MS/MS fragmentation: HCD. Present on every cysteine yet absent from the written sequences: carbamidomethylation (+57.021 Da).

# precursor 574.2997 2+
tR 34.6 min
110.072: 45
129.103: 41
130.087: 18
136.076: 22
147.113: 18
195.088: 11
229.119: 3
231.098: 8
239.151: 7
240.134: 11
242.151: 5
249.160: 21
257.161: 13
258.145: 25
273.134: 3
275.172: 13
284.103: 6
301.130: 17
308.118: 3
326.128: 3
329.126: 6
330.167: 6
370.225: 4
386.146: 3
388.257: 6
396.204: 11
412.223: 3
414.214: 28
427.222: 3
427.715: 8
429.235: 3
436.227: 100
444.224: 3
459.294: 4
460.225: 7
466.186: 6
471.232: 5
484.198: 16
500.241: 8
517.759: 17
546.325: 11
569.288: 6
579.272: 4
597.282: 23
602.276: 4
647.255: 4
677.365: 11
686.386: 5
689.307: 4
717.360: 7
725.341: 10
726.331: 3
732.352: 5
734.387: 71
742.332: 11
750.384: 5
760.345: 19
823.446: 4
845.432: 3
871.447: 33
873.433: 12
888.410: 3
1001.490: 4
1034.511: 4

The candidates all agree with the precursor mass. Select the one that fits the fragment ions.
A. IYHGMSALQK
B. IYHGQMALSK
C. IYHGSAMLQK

Candidate A, IYHGMSALQK.

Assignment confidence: very strong, 99%
Peak assignments: 436.227 y8++, 734.387 y7+, 110.072 immonium H, 129.103 y1-H2O+, 871.447 y8+, 414.214 b3+, 258.145 y2-NH3+, 136.076 immonium Y, 249.160 a2+, 760.345 b7+, 147.113 y1+, 130.087 y1-NH3+, 517.759 y9++, 301.130 int(YH), 257.161 y2-H2O+, 275.172 y2+, 873.433 b8+, 546.325 y5+, 742.332 b7-H2O+, 396.204 b3-H2O+, 677.365 y6+, 195.088 int(HG), 427.715 y8-NH3++, 717.360 y7-NH3+, 388.257 y3+, 471.232 b4+, 732.352 a7+, 242.151 int(LQ), 602.276 b5+, 459.294 y4+, 1001.490 b9+, 689.307 b6+, 1034.511 y9+, 427.222 y8-H2O++, 845.432 a8+, 326.128 int(HGM), 273.134 int(YH-CO)